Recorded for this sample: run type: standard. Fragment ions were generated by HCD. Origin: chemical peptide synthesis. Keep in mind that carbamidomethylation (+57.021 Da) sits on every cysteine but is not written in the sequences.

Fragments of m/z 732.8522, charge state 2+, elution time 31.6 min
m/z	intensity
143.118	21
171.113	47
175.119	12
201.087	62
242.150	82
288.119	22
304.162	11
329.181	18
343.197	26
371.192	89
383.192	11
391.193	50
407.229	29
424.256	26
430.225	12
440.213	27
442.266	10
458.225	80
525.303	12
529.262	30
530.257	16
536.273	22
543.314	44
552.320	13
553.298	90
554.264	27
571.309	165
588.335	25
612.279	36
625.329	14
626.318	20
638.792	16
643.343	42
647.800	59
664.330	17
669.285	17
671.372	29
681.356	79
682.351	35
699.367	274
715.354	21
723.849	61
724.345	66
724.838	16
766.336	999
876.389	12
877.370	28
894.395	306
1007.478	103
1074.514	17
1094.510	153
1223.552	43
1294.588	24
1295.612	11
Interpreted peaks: 175.119 (y1 +R), 304.162 (y2 +E), 391.193 (y3 +S), 669.285 (y5 +DY), 766.336 (y6 +P), 894.395 (y7 +Q), 1007.478 (y8 +L), 1094.510 (y9 +S), 1223.552 (y10 +E), 612.279 (y10 2+), 1294.588 (y11 +A), 647.800 (y11 2+), 171.113 (b2 +GL), 242.150 (b3 +A), 371.192 (b4 +E), 458.225 (b5 +S), 571.309 (b6 +L), 699.367 (b7 +Q), 1074.514 (b10 +PDY), 876.389 (y7-H2O), 877.370 (y7-NH3), 638.792 (y11-H2O 2+), 440.213 (b5-H2O), 553.298 (b6-H2O), 681.356 (b7-H2O), 143.118 (a2), 343.197 (a4), 543.314 (a6), 671.372 (a7), 723.849 (precursor-H2O 2+), 724.345 (precursor-NH3 2+), 201.087 (int AE), 288.119 (int AES), 329.181 (int SLQ)
Interpretation: GLAESLQPDYSER (prob. 99%)
Modified residues: none; Chemical formula: C62H97N17O24; Calculated monoisotopic mass: 1463.6892 Da; Mass error: +0.4 ppm; Explained intensity: 89%; Bond coverage: 10 of 12; Stretches of unproven order: G1-L2, D9-Y10